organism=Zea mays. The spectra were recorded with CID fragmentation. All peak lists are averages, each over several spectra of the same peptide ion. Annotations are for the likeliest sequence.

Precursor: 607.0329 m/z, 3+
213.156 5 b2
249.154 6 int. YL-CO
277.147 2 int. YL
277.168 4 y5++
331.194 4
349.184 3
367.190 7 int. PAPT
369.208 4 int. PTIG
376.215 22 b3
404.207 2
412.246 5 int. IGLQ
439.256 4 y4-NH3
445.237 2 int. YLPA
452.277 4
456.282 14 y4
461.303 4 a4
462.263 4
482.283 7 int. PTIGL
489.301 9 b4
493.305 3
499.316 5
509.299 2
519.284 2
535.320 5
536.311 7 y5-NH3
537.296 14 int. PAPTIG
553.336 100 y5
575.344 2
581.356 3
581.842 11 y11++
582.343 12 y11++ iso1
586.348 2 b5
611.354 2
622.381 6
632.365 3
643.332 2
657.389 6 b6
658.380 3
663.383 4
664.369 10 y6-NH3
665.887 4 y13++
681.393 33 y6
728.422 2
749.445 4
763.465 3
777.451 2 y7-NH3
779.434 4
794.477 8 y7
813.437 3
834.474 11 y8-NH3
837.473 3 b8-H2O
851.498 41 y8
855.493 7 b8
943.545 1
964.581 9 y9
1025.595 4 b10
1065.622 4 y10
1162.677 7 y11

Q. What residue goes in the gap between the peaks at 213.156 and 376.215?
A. Subtraction gives 163.059, which matches the residue mass of tyrosine (Y) (163.063).

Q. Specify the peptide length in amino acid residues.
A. The peptide is 17 residues long.

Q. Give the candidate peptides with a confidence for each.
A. LVYLPAPTIGLQPPLAR (99%)

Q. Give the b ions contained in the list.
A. b2, b3, b4, b5, b6, b8 and b10.

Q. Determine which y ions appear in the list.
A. y4, y5, y6, y7, y8, y9, y10, y11 and y13.

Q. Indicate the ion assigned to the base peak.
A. The signal at m/z 553.336 is annotated y5: the last 5 residues (PPLAR), charge 1+.

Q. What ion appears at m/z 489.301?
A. m/z 489.301 is labelled b4, which refers to the first 4 residues (LVYL), charge 1+.